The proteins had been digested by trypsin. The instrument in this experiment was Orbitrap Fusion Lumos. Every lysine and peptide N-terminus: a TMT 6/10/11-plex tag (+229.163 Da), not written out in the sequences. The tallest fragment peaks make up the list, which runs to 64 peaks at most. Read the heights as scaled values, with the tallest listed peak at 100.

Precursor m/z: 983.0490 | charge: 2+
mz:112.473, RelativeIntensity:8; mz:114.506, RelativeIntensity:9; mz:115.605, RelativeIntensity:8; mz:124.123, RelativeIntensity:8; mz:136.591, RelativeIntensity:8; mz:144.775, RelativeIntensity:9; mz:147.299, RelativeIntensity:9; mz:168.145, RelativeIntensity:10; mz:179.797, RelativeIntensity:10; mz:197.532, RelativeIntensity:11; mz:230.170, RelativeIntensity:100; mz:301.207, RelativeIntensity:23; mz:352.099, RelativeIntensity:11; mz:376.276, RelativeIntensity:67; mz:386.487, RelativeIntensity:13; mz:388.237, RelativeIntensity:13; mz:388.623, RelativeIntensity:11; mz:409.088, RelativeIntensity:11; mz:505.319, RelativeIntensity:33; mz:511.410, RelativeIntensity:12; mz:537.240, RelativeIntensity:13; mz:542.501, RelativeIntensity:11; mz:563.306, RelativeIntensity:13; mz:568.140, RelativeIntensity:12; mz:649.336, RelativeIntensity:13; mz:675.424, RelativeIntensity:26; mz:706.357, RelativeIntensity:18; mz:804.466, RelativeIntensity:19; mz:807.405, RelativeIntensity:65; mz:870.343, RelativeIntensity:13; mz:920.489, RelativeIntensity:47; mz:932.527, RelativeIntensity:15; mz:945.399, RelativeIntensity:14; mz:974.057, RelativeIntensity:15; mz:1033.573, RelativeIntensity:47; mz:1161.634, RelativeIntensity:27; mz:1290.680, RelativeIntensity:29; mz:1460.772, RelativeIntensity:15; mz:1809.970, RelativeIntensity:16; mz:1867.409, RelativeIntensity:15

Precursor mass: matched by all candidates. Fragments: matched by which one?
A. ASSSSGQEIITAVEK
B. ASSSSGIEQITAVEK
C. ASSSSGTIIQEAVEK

(C)

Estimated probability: 99%
Peak annotations: 230.170 [whole tag]; 301.207 [b1]; 376.276 [y1]; 388.237 [b2]; 505.319 [y2]; 649.336 [b5]; 675.424 [y4]; 706.357 [b6]; 804.466 [y5]; 807.405 [b7]; 920.489 [b8]; 932.527 [y6]; 1033.573 [b9]; 1161.634 [b10]; 1290.680 [b11]; 1460.772 [b13]